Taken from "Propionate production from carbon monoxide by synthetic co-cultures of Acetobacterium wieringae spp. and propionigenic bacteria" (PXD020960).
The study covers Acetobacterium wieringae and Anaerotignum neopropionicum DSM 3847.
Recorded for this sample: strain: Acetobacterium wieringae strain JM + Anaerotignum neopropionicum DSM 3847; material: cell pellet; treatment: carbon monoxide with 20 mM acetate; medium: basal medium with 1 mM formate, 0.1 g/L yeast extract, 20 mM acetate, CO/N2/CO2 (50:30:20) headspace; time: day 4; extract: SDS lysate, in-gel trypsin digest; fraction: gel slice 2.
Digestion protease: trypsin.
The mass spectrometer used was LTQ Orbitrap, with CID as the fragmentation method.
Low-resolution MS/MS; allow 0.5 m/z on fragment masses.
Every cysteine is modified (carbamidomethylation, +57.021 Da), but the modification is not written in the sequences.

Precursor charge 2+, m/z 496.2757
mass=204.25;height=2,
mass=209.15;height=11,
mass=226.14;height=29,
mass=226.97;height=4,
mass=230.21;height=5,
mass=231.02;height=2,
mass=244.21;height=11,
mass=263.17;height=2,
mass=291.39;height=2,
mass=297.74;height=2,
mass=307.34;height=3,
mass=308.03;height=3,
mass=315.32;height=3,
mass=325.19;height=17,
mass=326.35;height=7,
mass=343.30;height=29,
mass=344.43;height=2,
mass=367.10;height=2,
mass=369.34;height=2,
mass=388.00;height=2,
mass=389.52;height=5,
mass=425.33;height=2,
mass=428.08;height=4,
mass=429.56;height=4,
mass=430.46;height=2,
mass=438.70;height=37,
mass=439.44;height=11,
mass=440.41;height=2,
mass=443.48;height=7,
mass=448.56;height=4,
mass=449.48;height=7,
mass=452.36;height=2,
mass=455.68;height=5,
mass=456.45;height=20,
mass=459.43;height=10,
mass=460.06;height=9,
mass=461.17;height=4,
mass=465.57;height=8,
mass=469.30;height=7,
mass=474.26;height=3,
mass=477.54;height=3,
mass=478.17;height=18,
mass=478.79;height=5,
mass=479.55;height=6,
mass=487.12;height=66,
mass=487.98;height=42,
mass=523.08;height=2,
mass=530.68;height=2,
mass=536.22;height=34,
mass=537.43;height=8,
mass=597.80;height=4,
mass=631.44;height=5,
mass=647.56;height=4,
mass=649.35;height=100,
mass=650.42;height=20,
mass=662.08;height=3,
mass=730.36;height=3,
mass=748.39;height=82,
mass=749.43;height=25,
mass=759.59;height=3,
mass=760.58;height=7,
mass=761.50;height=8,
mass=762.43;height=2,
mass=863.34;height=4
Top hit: DKVISGTSGK
P(correct): 99%
Elemental formula: C41H74N12O16 | Calculated monoisotopic mass: 990.5346 Da | Explained intensity: 66% | Cleavages seen: 6 of 9 | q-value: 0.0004 | Stretches of unproven order: S5-T7, G9-K10
Ions assigned:
| m/z | ion |
|---|---|
| 204.25 | y2 |
| 226.14 | b2-H2O |
| 244.21 | b2 |
| 291.39 | y3 |
| 315.32 | a3 |
| 325.19 | b3-H2O or y7++ |
| 343.30 | b3 |
| 438.70 | y9++ |
| 439.44 | b4-NH3 |
| 440.41 | b4-NH3 isotope |
| 456.45 | b4 |
| 487.12 | p-H2O++ |
| 536.22 | y6 |
| 631.44 | y7-H2O |
| 649.35 | y7 |
| 650.42 | y7 isotope |
| 748.39 | y8 |
| 749.43 | y8 isotope |